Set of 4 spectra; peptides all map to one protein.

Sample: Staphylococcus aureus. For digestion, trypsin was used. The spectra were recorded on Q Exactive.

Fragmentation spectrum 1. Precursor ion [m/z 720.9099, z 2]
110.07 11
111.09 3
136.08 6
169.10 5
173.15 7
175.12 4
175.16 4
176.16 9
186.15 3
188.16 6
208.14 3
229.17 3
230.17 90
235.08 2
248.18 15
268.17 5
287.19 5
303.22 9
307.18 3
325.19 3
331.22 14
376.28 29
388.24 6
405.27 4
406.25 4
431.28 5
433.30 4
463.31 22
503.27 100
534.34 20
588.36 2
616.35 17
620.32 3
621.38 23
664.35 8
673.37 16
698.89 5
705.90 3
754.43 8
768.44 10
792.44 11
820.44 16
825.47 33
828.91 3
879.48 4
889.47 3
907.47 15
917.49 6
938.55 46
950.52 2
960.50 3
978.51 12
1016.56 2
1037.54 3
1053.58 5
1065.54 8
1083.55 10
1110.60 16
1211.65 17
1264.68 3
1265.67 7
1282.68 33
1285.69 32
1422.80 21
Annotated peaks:
230.17 → whole tag
303.22 → a1
331.22 → b1
376.28 → y1
388.24 → b2
463.31 → y2
503.27 → b3
534.34 → y3
588.36 → a4
616.35 → b4
621.38 → y4
673.37 → b5
768.44 → y5
792.44 → a6
820.44 → b6
825.47 → y6
879.48 → a7
889.47 → b7-H2O
907.47 → b7
938.55 → y7
950.52 → a8
960.50 → b8-H2O
978.51 → b8
1037.54 → a9
1053.58 → y8
1065.54 → b9
1110.60 → y9
Peptide: (tmt)-TGDIGFSASK(tmt) (high)

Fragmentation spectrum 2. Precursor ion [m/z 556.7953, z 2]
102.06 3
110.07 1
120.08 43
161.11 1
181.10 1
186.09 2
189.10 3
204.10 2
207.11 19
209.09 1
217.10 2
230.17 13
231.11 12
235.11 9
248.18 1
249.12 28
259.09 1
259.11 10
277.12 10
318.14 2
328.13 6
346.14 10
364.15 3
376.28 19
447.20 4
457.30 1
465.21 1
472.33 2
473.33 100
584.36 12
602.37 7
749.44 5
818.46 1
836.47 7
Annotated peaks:
102.06 → a1
120.08 → imm. F
207.11 → int FS-CO
217.10 → int FS-H2O
230.17 → whole tag
235.11 → int FS
249.12 → a2
259.11 → b2-H2O
277.12 → b2
346.14 → b3-H2O
364.15 → b3
376.28 → y1
473.33 → y2
584.36 → y3-H2O
602.37 → y3
749.44 → y4
818.46 → y5-H2O
836.47 → y5
Peptide: EFSFEPK(tmt) (high)

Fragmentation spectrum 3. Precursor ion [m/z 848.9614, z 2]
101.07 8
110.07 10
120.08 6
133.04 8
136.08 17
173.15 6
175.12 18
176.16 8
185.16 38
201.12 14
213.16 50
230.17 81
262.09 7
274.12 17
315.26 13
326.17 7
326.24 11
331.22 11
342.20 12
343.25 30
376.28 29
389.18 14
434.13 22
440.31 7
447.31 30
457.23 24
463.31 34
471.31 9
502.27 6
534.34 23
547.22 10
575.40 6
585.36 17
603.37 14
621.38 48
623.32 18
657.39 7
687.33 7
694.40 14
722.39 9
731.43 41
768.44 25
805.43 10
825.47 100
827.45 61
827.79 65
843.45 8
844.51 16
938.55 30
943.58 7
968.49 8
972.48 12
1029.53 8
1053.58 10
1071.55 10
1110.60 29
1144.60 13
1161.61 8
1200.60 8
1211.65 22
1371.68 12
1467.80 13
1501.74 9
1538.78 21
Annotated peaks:
120.08 → imm. F
133.04 → imm. C(cam)
185.16 → a2
213.16 → b2
230.17 → whole tag
326.24 → b3
376.28 → y1
434.13 → int C(cam)TGD
463.31 → y2
534.34 → y3
603.37 → y4-H2O
621.38 → y4
768.44 → y5
825.47 → y6
938.55 → y7
1053.58 → y8
1110.60 → y9
1211.65 → y10
1371.68 → y11
Peptide: VILC(cam)TGDIGFSASK(tmt) (high)

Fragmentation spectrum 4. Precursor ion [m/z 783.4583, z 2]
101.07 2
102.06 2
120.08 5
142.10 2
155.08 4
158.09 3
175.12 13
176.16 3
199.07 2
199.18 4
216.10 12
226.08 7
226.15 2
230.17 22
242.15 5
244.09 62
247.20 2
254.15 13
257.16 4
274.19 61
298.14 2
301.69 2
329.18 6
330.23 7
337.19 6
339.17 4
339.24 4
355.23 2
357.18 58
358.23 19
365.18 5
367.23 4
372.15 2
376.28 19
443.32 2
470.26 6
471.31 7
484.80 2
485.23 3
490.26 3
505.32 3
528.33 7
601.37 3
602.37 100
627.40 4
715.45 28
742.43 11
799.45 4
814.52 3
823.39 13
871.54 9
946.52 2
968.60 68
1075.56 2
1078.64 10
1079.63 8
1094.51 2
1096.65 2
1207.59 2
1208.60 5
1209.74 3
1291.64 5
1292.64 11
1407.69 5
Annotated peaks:
101.07 → imm. Q
102.06 → imm. E
155.08 → int PG
216.10 → a2
226.08 → b2-H2O
230.17 → whole tag
242.15 → int IQ
244.09 → b2
254.15 → int PGV
329.18 → a3
339.17 → b3-H2O
355.23 → int IIQ
357.18 → b3
367.23 → int PGVL
376.28 → y1
470.26 → b4
484.80 → y7++
505.32 → y2
602.37 → y3
715.45 → y4
814.52 → y5
871.54 → y6
968.60 → y7
1078.64 → y8-H2O
1079.63 → y8-NH3
1096.65 → y8
1209.74 → y9
Peptide: NEIIQPGVLPEK(tmt) (high)

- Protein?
  Serine--tRNA ligase (serS, P61083).

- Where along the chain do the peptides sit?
  EFSFEPK (132-138), NEIIQPGVLPEK (242-253), VILCTGDIGFSASK (320-333), TGDIGFSASK (324-333).

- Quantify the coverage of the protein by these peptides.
  33 of its 428 residues (8%).